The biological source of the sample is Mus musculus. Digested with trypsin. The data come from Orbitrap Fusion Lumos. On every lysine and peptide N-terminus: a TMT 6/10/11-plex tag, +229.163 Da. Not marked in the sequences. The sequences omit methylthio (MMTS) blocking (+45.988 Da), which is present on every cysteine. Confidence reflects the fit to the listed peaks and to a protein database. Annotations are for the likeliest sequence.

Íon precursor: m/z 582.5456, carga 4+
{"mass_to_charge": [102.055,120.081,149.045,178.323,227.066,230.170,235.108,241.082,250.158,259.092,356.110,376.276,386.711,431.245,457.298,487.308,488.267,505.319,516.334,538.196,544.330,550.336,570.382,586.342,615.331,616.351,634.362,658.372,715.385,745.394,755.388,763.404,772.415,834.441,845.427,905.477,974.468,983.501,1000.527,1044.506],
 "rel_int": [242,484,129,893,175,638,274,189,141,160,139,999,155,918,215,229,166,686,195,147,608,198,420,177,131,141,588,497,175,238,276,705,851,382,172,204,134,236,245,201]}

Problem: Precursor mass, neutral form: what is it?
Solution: 2326.153 Da, from (m/z − 1.00728) × 4.

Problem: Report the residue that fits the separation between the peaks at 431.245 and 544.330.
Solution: Taking the difference yields 113.085, in agreement with leucine or isoleucine (L/I), residue mass 113.084.

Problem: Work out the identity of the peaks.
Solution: y1 at 376.276, b2 at 431.245, b5 at 772.415, y4 at 763.404, y2 at 505.319, intact tag at 230.170, b3 at 544.330, y3 at 634.362, b4 at 658.372, imm F at 120.081, y5 at 834.441, b5-NH3 at 755.388, b7 at 1000.527, imm E at 102.055, y4-H2O at 745.394, b7-NH3 at 983.501, y2-H2O at 487.308, y6 at 905.477, a3 at 516.334, int. EE-H2O at 241.082, int. EE at 259.092, int. DFQM[+15.9949] at 538.196, y3-H2O at 616.351

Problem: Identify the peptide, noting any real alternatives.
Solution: SNLNNIDFQM[+15.9949]AAEEEK
Confidence in the match: 99%
Next best: n/a

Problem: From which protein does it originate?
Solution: Adenylosuccinate lyase (Adsl, P54822), residues 67 to 82.

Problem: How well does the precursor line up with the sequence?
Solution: Theoretical m/z 582.5452; mass error +0.7 ppm.

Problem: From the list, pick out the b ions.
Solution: b2, b3, b4, b5 and b7.

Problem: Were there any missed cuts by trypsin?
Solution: No missed cleavages.